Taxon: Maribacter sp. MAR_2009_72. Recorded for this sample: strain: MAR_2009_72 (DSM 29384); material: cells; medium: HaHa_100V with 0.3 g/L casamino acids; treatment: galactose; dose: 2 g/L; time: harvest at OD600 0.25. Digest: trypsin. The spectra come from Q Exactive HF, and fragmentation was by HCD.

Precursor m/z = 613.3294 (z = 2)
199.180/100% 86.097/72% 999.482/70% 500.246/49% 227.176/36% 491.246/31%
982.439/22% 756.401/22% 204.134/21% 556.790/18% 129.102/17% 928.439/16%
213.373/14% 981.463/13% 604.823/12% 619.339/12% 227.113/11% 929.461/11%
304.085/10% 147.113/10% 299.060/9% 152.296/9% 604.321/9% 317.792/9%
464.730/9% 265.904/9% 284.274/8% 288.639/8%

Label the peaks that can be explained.
147.113 y1; 204.134 y2; 491.246 y5; 619.339 y6; 756.401 y7; 928.439 y9; 464.730 y9²⁺; 999.482 y10; 500.246 y10²⁺; 556.790 y11²⁺; 227.176 b2; 129.102 y1-H2O; 981.463 y10-H2O; 199.180 a2; 604.321 prec-H2O²⁺; 604.823 prec-NH3²⁺; 86.097 immonium L/I

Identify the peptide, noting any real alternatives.
IIAGDHKGTEGK
Chance of being right: 99%

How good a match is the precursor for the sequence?
Compared with the calculated m/z (613.3304), the error amounts to -1.6 ppm.

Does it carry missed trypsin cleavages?
1 in total, after K7.

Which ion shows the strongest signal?
That peak, m/z 199.180, is a2: the first 2 residues (II), charge 1+, minus CO.